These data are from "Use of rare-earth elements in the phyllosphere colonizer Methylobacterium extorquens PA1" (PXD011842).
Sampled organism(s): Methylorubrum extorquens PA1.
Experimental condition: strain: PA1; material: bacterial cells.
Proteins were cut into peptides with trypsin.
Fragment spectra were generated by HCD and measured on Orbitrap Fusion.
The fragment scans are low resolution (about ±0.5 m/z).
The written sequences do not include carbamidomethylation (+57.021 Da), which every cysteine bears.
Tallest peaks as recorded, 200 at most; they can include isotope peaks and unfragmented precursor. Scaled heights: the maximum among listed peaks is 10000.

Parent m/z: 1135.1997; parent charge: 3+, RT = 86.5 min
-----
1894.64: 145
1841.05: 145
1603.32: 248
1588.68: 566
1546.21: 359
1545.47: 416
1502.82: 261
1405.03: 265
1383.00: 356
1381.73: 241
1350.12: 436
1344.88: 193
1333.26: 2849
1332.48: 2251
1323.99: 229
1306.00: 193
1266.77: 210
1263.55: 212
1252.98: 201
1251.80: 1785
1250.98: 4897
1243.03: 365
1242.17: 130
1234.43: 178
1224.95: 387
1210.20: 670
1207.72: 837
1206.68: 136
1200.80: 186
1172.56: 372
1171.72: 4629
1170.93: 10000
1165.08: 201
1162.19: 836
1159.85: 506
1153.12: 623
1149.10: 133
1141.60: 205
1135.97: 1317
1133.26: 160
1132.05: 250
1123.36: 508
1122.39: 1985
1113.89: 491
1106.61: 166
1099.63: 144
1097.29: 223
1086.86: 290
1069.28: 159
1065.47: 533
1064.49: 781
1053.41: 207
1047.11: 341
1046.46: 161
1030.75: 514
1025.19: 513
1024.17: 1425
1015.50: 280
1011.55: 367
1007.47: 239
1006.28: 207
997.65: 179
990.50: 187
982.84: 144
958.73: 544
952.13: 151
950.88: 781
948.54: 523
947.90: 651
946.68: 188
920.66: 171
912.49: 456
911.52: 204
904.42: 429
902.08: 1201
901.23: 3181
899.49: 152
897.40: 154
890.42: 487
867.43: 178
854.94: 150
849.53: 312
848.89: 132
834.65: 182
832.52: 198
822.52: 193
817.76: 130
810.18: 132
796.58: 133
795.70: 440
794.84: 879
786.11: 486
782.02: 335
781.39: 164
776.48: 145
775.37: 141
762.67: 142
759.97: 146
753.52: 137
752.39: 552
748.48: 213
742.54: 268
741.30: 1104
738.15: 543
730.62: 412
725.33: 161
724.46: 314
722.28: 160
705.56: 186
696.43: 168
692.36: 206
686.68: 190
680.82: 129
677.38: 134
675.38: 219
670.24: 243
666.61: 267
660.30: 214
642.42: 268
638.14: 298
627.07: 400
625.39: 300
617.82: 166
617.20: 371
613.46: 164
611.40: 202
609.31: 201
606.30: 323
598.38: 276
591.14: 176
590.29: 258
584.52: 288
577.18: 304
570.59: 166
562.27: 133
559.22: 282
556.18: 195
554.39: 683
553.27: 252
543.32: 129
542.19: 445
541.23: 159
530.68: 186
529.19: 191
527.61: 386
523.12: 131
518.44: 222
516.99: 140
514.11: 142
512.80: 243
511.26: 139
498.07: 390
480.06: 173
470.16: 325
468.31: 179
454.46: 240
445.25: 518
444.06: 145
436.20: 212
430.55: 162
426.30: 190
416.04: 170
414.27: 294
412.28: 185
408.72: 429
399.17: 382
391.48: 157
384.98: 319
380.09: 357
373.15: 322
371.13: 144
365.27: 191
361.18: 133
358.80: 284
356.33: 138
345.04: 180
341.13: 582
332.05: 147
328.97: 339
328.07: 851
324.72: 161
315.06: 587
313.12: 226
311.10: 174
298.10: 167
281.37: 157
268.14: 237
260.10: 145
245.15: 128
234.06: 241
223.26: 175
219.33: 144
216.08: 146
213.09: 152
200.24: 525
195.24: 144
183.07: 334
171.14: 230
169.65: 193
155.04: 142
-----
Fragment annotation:
445.25: y3 +NRR
1588.68: y17
794.84: y17²⁺
901.23: y19²⁺ +PD
1024.17: y21²⁺ +FV
1122.39: y23²⁺ +PV
1170.93: y24²⁺ +P
1250.98: y25²⁺ +C
1381.73: y27²⁺ +VY
315.06: b3 +AQD
741.30: b7
904.42: b8 +Y
542.19: y4-H2O
1332.48: y13 or y26²⁺
543.32: y4-H2O+i
Proposed peptide: AQDPDDVYCPPVFVPDGGAAVQAFAGAAGDNRR (0.99)
Theoretical neutral mass: 3402.5688 Da | Mass error: +2.5 ppm | Cleavages seen: 10 of 32 | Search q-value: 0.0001 | Observed mass: 3402.577 Da | Order not fixed by the main ion series: A1-D3, P4-D6, P11-V12, F13-V14, P15-D16, G17-D30, N31-R33